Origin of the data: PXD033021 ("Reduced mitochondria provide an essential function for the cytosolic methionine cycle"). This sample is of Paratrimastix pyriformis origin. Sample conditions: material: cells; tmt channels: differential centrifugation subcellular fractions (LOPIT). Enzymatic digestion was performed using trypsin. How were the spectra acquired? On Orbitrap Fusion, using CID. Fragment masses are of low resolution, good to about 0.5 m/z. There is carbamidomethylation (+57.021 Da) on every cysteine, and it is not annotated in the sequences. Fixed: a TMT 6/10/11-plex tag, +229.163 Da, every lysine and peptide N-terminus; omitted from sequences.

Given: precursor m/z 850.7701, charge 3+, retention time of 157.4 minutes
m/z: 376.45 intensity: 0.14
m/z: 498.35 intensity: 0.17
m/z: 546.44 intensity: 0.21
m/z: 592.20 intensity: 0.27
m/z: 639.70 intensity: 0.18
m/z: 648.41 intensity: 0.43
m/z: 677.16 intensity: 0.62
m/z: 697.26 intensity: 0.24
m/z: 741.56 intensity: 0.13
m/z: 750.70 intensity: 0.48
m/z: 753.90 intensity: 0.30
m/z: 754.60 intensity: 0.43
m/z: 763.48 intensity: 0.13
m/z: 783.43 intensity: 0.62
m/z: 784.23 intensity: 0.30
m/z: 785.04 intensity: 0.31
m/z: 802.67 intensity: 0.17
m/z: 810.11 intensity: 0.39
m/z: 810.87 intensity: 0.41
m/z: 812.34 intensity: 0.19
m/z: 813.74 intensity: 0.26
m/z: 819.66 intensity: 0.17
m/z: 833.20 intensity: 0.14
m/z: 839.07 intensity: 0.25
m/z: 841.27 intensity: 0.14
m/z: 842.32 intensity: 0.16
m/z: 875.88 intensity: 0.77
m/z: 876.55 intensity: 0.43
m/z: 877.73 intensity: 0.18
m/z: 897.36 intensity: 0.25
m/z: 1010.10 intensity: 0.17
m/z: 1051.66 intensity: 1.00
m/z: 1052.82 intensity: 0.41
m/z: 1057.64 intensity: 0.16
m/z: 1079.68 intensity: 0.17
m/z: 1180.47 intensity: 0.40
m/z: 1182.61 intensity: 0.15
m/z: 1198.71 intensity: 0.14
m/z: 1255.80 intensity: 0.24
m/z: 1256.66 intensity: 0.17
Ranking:
1. VPQ(+0.98)ADAPCIIGFPIDMGTVYR | 80%
Annotated peaks:
m/z: 376.45 intensity: 0.14 annotation: ?
m/z: 498.35 intensity: 0.17 annotation: ?
m/z: 546.44 intensity: 0.21 annotation: ?
m/z: 592.20 intensity: 0.27 annotation: b9++
m/z: 639.70 intensity: 0.18 annotation: b10-H2O++
m/z: 648.41 intensity: 0.43 annotation: b10++
m/z: 677.16 intensity: 0.62 annotation: b11++
m/z: 697.26 intensity: 0.24 annotation: ?
m/z: 741.56 intensity: 0.13 annotation: b5 or y13++
m/z: 750.70 intensity: 0.48 annotation: b12++
m/z: 753.90 intensity: 0.30 annotation: ?
m/z: 754.60 intensity: 0.43 annotation: ?
m/z: 763.48 intensity: 0.13 annotation: ?
m/z: 783.43 intensity: 0.62 annotation: ?
m/z: 784.23 intensity: 0.30 annotation: ?
m/z: 785.04 intensity: 0.31 annotation: ?
m/z: 802.67 intensity: 0.17 annotation: ?
m/z: 810.11 intensity: 0.39 annotation: ?
m/z: 810.87 intensity: 0.41 annotation: ?
m/z: 812.34 intensity: 0.19 annotation: ?
m/z: 813.74 intensity: 0.26 annotation: ?
m/z: 819.66 intensity: 0.17 annotation: ?
m/z: 833.20 intensity: 0.14 annotation: ?
m/z: 839.07 intensity: 0.25 annotation: ?
m/z: 841.27 intensity: 0.14 annotation: y7
m/z: 842.32 intensity: 0.16 annotation: ?
m/z: 875.88 intensity: 0.77 annotation: ?
m/z: 876.55 intensity: 0.43 annotation: ?
m/z: 877.73 intensity: 0.18 annotation: ?
m/z: 897.36 intensity: 0.25 annotation: ?
m/z: 1010.10 intensity: 0.17 annotation: ?
m/z: 1051.66 intensity: 1.00 annotation: y9
m/z: 1052.82 intensity: 0.41 annotation: y9 isotope
m/z: 1057.64 intensity: 0.16 annotation: b18++
m/z: 1079.68 intensity: 0.17 annotation: ?
m/z: 1180.47 intensity: 0.40 annotation: ?
m/z: 1182.61 intensity: 0.15 annotation: b9
m/z: 1198.71 intensity: 0.14 annotation: y10
m/z: 1255.80 intensity: 0.24 annotation: y11
m/z: 1256.66 intensity: 0.17 annotation: y11 isotope